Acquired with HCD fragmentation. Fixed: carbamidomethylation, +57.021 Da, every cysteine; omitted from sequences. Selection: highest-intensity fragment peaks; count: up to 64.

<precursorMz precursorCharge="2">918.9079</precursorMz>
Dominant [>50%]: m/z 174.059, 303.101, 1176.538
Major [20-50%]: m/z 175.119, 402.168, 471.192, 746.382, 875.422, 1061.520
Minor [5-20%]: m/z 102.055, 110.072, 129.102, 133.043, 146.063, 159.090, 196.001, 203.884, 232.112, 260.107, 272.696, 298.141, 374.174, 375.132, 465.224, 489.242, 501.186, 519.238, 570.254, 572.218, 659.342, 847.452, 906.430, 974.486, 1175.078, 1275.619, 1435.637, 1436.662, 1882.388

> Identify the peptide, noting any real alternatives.
[Acetyl]-MEVCVDSVESAVNAER
Match probability: 99%

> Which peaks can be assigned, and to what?
102.055	Imm-E
133.043	Imm-C(cam)
146.063	a1
174.059	b1
175.119	y1
232.112	int VC-28
260.107	int VC
303.101	b2
374.174	a3
375.132	int CVD
402.168	b3
489.242	y4
659.342	y6
746.382	y7
875.422	y8
974.486	y9
1061.520	y10
1176.538	y11
1275.619	y12
1435.637	y13

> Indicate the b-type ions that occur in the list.
b1, b2 and b3.

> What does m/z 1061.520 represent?
At m/z 1061.520 the ion is y10, which denotes the last 10 residues (SVESAVNAER), charge 1+.

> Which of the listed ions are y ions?
y1, y4, y6, y7, y8, y9, y10, y11, y12 and y13.

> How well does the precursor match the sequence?
The theoretical value, m/z 918.9088, yields a relative error of -0.9 ppm.